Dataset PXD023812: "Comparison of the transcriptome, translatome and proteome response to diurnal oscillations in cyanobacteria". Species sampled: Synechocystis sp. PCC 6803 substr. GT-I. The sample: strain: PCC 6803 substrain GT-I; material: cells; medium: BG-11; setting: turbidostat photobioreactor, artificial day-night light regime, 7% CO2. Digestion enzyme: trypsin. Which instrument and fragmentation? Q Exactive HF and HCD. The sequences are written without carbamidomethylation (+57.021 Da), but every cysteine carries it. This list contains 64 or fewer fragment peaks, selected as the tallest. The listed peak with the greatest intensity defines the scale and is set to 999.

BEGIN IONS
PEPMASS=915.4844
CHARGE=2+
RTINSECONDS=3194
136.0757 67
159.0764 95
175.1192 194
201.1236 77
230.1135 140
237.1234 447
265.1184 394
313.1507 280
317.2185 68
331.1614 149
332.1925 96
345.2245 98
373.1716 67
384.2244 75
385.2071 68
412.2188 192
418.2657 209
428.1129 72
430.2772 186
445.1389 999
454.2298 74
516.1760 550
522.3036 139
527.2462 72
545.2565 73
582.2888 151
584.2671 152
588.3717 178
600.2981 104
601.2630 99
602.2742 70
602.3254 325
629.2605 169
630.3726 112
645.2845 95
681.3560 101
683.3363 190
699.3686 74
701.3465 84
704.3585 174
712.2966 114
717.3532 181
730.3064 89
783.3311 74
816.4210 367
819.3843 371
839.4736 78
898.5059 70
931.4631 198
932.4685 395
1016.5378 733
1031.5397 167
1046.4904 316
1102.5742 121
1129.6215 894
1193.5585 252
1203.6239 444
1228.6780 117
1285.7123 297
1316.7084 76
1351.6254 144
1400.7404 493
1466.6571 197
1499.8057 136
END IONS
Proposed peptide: TGATVDGVITVVDGDALAR - 99%
PTMs: none
Formula: C77H132N22O29
Monoisotopic mass: 1828.9531 Da
Precursor mass error: +0.7 ppm
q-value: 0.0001
Protein's organism: Synechocystis sp.
Precursor neutral mass: 1828.954 Da
Residues the ladder does not order: T1-G2, T10-V11, G14-D15, A16-A18
Annotation:
1129.6215: y11
1016.5378: y10
1400.7404: y14
816.4210: y8
602.3254: y6
1285.7123: y13
313.1507: b4-H2O
175.1192: y1
412.2188: b5-H2O
683.3363: b8-H2O
430.2772: y4
717.3532: y7
584.2671: b7-H2O
331.1614: b4
230.1135: b3
1499.8057: y15
159.0764: b2
701.3465: b8
201.1236: TV internal
545.2565: b6
527.2462: b6-H2O
602.2742: b7
385.2071: DGVI internal
373.1716: TVDG internal